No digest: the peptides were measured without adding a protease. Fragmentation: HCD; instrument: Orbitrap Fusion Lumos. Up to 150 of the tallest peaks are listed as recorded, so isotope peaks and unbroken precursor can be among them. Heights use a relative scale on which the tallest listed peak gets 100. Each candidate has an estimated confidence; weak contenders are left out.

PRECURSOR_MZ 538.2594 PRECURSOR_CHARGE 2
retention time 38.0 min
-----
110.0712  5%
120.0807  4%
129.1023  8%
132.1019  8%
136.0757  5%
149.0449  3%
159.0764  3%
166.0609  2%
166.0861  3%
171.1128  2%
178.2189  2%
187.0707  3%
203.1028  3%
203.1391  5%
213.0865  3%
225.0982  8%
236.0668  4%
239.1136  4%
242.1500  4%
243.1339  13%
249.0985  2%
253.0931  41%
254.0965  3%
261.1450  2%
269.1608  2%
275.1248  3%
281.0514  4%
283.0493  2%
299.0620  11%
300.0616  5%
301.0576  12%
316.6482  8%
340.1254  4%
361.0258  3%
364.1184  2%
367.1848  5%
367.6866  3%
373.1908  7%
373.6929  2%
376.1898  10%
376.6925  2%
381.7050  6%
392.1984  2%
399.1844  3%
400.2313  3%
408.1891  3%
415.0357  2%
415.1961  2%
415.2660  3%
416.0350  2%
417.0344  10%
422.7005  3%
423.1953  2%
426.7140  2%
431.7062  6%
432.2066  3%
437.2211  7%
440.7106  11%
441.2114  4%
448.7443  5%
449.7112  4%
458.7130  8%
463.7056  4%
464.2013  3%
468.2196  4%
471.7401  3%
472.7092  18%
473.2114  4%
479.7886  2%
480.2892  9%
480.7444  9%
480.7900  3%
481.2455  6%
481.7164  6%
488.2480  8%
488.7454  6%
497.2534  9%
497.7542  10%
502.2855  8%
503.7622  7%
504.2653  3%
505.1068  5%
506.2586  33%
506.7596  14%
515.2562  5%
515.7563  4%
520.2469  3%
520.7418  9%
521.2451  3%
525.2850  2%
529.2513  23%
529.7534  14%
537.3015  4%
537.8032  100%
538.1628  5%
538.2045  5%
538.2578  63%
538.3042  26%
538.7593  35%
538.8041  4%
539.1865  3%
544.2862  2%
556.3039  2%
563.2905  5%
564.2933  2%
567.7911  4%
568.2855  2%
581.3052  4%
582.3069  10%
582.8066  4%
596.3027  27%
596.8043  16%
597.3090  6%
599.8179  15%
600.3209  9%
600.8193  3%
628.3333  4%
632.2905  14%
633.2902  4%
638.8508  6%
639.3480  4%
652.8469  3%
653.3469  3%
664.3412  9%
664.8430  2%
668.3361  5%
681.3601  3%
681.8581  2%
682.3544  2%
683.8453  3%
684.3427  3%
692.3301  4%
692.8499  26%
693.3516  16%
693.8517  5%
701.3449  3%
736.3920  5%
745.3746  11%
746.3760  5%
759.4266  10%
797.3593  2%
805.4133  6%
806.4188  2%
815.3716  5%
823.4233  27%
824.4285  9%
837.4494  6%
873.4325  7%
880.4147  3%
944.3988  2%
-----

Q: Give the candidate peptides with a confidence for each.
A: DHSKLSM(ox)EL (prob. 99%)

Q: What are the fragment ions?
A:
538.26	precursor^2
253.09	b2
538.76	precursor^2 13C
506.26	precursor-CH4SO^2
823.42	y7
529.25	precursor-H2O^2
472.71	b8^2
529.75	precursor-H2O^2 13C
506.76	precursor-CH4SO^2 13C
243.13	y2-H2O
759.43	y7-CH4SO
480.74	y8^2
824.43	y7 13C
132.10	y1
225.10	a2
481.25	y8^2 13C
805.41	y7-H2O
668.34	b6
110.07	immonium H
448.74	y8-CH4SO^2
563.29	b5-H2O
815.37	b7
736.39	y6
473.21	b8^2 13C
581.31	b5
468.22	b4
340.13	b3
463.71	b8-H2O^2
408.19	b7^2
464.20	b8-NH3^2
471.74	y8-H2O^2
399.18	b7-H2O^2
880.41	b8-CH4SO
254.10	b2 13C
364.12	int. SM(ox)E
806.42	y7-H2O 13C
564.29	b5-H2O 13C
261.15	y2
797.36	b7-H2O

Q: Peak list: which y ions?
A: y1, y2, y6, y7 and y8.

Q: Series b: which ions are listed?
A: b2, b3, b4, b5, b6, b7 and b8.

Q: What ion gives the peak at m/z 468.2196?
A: At m/z 468.2196: b4, corresponding to the first 4 residues (DHSK), charge 1+.

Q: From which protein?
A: Rho GTPase-activating protein 35 (ARHGAP35, Q9NRY4), residues 1008 to 1016.